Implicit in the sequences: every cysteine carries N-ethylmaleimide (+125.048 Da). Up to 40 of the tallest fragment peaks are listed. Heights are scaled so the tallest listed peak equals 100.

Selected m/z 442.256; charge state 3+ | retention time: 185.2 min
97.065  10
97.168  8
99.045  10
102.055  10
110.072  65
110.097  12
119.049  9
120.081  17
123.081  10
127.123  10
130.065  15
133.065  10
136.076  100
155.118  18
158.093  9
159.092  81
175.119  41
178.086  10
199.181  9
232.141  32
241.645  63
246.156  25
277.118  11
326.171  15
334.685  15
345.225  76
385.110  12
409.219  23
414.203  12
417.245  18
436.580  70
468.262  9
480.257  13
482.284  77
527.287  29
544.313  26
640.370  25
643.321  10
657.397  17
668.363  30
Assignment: (+26.02)-KFELLWHLGR (90%)
PTMs: an acetaldehyde adduct on the N-terminus
Calculated monoisotopic mass: 1323.7452 Da
Matched intensity: 70%
Bond coverage: 7 of 9
Precursor neutral mass: 1323.746 Da
Residues the ladder does not order: F2-L4
Fragment annotation:
102.06,imm. E
110.07,imm. H
120.08,imm. F
127.12,a1
155.12,b1
158.09,y1-NH3
159.09,imm. W
175.12,y1
232.14,y2
241.65,y4^2
277.12,FE internal
326.17,y5-NH3^2
334.69,y5^2
345.23,y3
414.20,b3-NH3
436.58,parent-NH3^3
482.28,y4
527.29,b4-NH3
544.31,b4
640.37,b5-NH3
657.40,b5
668.36,y5

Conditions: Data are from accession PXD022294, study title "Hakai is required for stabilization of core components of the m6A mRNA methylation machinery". This one is from Drosophila melanogaster. Proteins were subjected to digestion with trypsin. Instrument used: Q Exactive Plus. Fragmentation used: HCD.